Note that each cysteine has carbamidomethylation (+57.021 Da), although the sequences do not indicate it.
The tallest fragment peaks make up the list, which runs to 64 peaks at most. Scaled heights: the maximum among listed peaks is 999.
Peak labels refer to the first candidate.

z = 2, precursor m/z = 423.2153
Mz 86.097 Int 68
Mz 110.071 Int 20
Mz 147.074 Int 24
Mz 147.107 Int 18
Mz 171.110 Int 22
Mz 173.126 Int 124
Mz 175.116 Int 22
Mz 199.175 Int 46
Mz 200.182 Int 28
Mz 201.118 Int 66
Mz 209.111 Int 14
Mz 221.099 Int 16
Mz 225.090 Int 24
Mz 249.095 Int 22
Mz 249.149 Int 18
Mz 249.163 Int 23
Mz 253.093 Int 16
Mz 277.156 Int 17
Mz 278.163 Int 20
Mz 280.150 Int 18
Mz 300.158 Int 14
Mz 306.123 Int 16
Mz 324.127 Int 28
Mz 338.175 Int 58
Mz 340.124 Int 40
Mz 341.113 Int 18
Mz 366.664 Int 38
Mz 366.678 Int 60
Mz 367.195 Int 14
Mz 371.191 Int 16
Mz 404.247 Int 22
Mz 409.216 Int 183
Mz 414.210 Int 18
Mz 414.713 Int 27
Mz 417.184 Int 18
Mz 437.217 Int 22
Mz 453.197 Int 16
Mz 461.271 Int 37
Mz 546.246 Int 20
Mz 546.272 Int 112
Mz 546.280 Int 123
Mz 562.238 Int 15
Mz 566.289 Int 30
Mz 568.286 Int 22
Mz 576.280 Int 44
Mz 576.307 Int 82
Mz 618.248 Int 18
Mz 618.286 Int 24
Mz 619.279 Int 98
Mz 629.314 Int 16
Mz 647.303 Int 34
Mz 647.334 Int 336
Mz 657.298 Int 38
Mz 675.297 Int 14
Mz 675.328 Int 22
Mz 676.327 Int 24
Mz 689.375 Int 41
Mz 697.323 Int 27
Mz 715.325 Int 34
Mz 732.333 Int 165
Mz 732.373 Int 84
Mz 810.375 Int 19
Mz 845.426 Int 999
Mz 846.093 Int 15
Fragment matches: 175.12 is y1, 409.22 is y3, 546.28 is y4, 675.33 is y5, 732.33 is y6, 366.68 is y6^2, 171.11 is b2, 300.16 is b3, 437.22 is b4, 657.30 is y5-H2O, 715.33 is y6-NH3, 414.21 is prec-H2O^2, 845.43 is prec, 86.10 is imm L/I, 110.07 is imm H
Match: LGEHAYR [probable]
PTMs: none | Molecular formula: C37H56N12O11 | Calculated monoisotopic mass: 844.4192 Da | Precursor mass error: -3.7 ppm | Matched intensity: 49% | Backbone bonds with an ion: 5 of 6 | Protein match: tRNA uridine 5-carboxymethylaminomethyl modification enzyme MnmG (mnmG, P56138) | Measured neutral mass: 844.416 Da

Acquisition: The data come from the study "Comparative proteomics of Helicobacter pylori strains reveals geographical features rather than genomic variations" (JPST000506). Recorded for this sample: organism: Helicobacter pylori. Digest: trypsin.